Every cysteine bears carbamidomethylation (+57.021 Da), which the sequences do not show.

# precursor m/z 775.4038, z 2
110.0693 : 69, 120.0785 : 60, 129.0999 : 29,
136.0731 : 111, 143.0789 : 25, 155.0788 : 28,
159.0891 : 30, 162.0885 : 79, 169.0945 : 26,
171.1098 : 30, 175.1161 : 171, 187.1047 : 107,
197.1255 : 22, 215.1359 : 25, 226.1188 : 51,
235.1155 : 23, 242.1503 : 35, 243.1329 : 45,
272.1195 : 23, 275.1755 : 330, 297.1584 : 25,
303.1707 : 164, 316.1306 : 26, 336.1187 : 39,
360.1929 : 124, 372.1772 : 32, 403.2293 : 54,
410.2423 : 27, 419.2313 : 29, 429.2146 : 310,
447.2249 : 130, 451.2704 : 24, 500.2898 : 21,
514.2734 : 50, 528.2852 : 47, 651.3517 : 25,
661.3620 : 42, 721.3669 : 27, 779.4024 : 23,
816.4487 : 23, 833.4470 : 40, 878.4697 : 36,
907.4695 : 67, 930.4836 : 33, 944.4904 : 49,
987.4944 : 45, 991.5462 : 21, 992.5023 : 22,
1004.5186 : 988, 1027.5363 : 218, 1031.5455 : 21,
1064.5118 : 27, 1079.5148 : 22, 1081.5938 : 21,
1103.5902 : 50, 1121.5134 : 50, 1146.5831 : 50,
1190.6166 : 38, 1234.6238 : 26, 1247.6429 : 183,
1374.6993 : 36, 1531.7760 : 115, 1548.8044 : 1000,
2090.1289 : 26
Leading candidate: [Delta:H(2)C(2)]-LYGSVPGAQAEYLR (85%)
Modifications: an acetaldehyde adduct on the N-terminus
Theoretical neutral mass: 1548.7936 Da
Mass error: -0.4 ppm
Bonds covered: 9 of 13
Protein match: Formaldehyde dismutase (fdm1, A0ABY3YVS7)
Position in protein: 124-137
Taxon: Streptomyces rimosus
Measured neutral mass: 1548.793 Da
Matched peaks: 1004.5186 y9 | 275.1755 a2 | 429.2146 b4-H2O | 1247.6429 y12 | 175.1161 y1 | 303.1707 b2 | 447.2249 b4 | 360.1929 b3 | 136.0731 imm(Y) | 907.4695 y8 | 226.1188 int. PGA | 1103.5902 y10 | 528.2852 b5-H2O | 987.4944 y9-NH3 | 1190.6166 y11 | 419.2313 a4 | 651.3517 y5 | 451.2704 y3 | 779.4024 y6

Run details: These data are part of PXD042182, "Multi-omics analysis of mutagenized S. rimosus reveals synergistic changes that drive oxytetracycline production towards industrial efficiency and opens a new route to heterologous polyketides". The biological material was derived from Streptomyces rimosus subsp. rimosus. Conditions of this sample: material: cells. Enzymatic digestion was performed using trypsin. MS instrument: Q Exactive HF. The software merged each recognised isotope cluster into one peak at charge 1.